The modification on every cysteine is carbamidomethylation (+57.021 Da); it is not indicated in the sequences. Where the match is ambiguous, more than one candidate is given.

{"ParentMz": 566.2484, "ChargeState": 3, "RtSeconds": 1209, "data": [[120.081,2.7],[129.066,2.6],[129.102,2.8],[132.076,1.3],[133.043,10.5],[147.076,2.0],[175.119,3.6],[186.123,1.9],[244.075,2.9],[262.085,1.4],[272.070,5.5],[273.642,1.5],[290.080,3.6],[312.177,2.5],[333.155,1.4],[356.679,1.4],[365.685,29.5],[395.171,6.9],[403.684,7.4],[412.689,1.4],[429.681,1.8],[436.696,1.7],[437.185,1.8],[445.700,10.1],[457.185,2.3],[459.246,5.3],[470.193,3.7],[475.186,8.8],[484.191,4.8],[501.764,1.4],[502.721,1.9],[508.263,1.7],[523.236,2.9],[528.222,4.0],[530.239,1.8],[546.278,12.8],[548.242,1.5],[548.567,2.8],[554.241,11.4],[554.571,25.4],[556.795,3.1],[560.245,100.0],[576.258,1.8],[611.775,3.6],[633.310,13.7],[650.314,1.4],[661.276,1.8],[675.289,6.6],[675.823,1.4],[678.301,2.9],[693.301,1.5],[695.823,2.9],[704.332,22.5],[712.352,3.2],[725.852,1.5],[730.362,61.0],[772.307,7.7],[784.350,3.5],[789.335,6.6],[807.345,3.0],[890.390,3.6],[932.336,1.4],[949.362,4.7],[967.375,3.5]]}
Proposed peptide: ECGKAFNCPSSFHR
Match confidence: very strong
PTMs: only the fixed ones | Formula: C71H105N23O22S2 | Matched intensity: 80% | Backbone bonds with an ion: 13 of 13 | Precursor neutral mass: 1695.723 Da | Residues whose order the peaks leave open: none
Assignments: 120.081 (immonium F) | 133.043 (immonium C(cam)) | 175.119 (y1) | 186.123 (int. GK) | 262.085 (a2) | 272.070 (b2-H2O) | 273.642 (y4(2+)) | 290.080 (b2) | 312.177 (y2) | 333.155 (int. AFN) | 356.679 (y6-H2O(2+)) | 365.685 (y6(2+)) | 395.171 (b7-H2O(2+)) | 436.696 (y7-H2O(2+)) | 437.185 (y7-NH3(2+)) | 445.700 (y7(2+)) | 457.185 (b4-H2O) | 459.246 (y3) | 475.186 (b8-H2O(2+)) | 484.191 (b8(2+)) | 502.721 (y8(2+)) | 523.236 (y13(3+)) | 528.222 (b5-H2O) | 546.278 (y4) | 560.245 (prec-H2O(3+)) | 576.258 (y9(2+)) | 611.775 (y10(2+)) | 633.310 (y5) | 675.289 (b6-H2O) | 675.823 (y11(2+)) | 693.301 (b6) | 695.823 (y12-NH3(2+)) | 704.332 (y12(2+)) | 712.352 (y6-H2O) | 730.362 (y6) | 784.350 (y13(2+)) | 789.335 (b7-H2O) | 807.345 (b7) | 890.390 (y7) | 949.362 (b8-H2O) | 967.375 (b8)

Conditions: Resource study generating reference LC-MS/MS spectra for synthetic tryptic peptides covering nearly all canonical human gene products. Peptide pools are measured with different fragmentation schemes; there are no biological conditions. Recorded for this sample: run type: standard. Fragment ions were generated by HCD. These are synthetic peptides, not a digest.